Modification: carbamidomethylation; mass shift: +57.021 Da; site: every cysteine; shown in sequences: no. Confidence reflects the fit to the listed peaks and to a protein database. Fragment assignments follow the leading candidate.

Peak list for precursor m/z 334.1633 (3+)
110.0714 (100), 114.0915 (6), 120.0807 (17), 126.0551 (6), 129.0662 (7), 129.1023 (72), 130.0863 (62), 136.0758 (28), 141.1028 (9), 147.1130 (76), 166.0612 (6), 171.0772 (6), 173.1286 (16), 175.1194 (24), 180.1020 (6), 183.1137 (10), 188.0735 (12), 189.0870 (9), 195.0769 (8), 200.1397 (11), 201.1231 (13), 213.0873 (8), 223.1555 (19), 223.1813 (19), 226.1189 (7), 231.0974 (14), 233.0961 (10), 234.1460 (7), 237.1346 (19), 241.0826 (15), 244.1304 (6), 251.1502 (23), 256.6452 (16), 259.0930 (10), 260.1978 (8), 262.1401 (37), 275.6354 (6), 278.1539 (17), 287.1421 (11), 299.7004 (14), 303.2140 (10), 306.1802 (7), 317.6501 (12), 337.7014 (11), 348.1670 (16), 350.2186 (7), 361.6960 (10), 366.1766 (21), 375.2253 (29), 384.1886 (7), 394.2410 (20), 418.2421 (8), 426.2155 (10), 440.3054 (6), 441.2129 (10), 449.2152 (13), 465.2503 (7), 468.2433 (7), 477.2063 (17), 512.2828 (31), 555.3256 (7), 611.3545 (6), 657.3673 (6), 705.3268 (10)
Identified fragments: 147.11: y1; 262.14: y2; 375.23: y3; 512.28: y4; 256.65: y4++; 611.35: y5; 306.18: y5++; 129.10: y1-H2O; 130.09: y1-NH3; 244.13: y2-H2O; 361.70: y6-H2O++; 426.22: y7-H2O++; 233.10: a2; 348.17: internal EVH-H2O; 350.22: internal VHI; 366.18: internal EVH; 110.07: imm. H
Top hit: MEEVHIDK (prob. 98%)
Mass error: -1.5 ppm
Matched intensity: 49%
Backbone bonds with an ion: 5 of 7
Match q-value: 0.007
Source protein: Ribonucleoside-diphosphate reductase (101741714, A0A8R2ALM6)
Location: 17-24
Measured neutral mass: 999.468 Da
Residues whose order the peaks leave open: M1-E3

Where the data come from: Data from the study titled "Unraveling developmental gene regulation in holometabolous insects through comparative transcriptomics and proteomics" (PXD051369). The biological source of the sample is Bombyx mori. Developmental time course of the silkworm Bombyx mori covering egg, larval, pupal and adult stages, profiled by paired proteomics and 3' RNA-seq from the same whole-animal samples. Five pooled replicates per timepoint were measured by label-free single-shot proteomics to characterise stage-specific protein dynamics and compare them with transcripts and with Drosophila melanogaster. Conditions of this sample: material: whole animal; time: egg, freshly laid (white); stage: egg. The protein sample was treated with trypsin for digestion. Mass spectrometer Orbitrap Exploris 480, fragmentation HCD.